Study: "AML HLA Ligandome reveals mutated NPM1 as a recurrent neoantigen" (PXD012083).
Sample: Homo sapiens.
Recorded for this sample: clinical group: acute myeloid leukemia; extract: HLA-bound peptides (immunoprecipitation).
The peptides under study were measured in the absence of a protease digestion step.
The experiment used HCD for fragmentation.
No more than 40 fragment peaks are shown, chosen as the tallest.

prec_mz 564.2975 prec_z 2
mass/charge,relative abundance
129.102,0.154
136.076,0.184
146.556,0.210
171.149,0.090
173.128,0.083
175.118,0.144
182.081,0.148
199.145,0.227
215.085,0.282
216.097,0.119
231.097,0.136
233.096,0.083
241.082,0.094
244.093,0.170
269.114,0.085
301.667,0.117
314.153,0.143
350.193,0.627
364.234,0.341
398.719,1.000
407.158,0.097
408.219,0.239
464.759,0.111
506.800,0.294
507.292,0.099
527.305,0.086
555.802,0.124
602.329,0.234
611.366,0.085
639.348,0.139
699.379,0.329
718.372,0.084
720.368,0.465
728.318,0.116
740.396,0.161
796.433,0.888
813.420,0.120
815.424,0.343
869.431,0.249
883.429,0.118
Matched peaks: 175.118 (y1 +R) | 602.329 (y6) | 301.667 (y6++) | 699.379 (y7 +P) | 350.193 (y7++) | 796.433 (y8 +P) | 398.719 (y8++) | 233.096 (b2 +MT) | 215.085 (b2-H2O) | 314.153 (b3-H2O)
Ranked matches:
1. MTVPPPSVSGR: almost certain, 99%
Mass error: -0.0 ppm
Protein's organism: Homo sapiens
Stretches of unproven order: M1-T2, P6-G10